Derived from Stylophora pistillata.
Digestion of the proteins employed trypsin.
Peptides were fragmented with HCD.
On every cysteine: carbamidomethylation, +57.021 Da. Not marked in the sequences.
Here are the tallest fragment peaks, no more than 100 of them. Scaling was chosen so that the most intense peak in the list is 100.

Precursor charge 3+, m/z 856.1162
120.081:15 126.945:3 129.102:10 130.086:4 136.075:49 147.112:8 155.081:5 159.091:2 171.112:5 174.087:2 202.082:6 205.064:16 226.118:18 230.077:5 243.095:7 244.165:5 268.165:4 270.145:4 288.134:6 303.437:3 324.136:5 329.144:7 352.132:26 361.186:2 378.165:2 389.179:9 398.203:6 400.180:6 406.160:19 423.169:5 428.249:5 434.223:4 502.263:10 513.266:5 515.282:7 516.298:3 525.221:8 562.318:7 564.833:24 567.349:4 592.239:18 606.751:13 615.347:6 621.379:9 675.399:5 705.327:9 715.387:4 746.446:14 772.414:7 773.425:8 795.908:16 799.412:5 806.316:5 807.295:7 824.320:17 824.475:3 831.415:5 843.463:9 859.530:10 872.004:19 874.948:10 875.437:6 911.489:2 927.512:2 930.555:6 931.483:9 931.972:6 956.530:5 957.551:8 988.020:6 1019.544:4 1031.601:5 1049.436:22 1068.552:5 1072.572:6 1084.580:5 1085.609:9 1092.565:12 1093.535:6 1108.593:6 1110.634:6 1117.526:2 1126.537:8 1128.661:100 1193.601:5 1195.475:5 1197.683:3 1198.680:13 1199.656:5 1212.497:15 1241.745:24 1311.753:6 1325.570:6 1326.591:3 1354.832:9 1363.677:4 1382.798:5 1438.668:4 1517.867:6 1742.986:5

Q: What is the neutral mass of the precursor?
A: 2565.327 Da, from (m/z − 1.00728) × 3.

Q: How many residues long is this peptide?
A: Residues: 24.

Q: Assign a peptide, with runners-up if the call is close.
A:
1) M(ox)GFAGNTEPQYILPTAIAIKESAK: secure

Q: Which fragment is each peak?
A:
y1 147.112
y4 434.223
y5 562.318
y6 675.399
y7 746.446
y8 859.530
y9 930.555
y10 1031.601
y11 1128.661
y11²⁺ 564.833
y12 1241.745
y12²⁺ 621.379
y13 1354.832
y14 1517.867
y16 1742.986
y16²⁺ 872.004
y20²⁺ 1072.572
b2 205.064
b3 352.132
b4 423.169
b8 824.320
b10 1049.436
b11 1212.497
b12 1325.570
b13 1438.668
y1-H2O 129.102
y1-NH3 130.086
y11-H2O 1110.634
y17-H2O²⁺ 927.512
b3-CH4SO 288.134
b8-H2O 806.316
b8-NH3 807.295
b11-NH3 1195.475
a3 324.136
int PQ 226.118
int PTA 270.145
int PQY 389.179
int PQYI 502.263
int PTAIAI 567.349
int PQYIL 615.347
immonium F 120.081
immonium Y 136.075

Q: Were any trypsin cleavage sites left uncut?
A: 1 altogether: after K20.

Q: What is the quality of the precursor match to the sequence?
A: The m/z calculates to 856.1122, so the error is +4.6 ppm.